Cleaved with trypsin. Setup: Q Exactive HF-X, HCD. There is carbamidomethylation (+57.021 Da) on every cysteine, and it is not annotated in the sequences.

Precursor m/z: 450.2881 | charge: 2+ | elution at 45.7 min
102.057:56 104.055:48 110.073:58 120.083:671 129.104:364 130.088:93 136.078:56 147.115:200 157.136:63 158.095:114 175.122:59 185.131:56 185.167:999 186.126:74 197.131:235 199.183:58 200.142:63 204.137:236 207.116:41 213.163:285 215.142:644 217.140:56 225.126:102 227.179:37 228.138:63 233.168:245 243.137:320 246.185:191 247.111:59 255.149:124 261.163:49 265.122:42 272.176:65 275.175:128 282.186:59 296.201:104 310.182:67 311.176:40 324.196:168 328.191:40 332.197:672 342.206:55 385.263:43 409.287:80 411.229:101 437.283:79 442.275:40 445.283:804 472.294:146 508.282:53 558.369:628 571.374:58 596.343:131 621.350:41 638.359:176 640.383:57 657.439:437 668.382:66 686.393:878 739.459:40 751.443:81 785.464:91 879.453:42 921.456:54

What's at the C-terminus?
K = lysine.

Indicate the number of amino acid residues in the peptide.
Number of residues: 9.

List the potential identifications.
ELVILGAGK
Assignment confidence: firm

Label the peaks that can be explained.
102.06: a1
129.10: y1-H2O
130.09: y1-NH3
147.12: y1
185.17: int LV-CO
186.13: y2-H2O
199.18: int IL-CO
204.14: y2
213.16: int LV
215.14: a2
225.13: b2-H2O
227.18: int IL
243.14: b2
275.18: y3
324.20: b3-H2O
332.20: y4
342.21: b3
437.28: b4-H2O
445.28: y5
558.37: y6
657.44: y7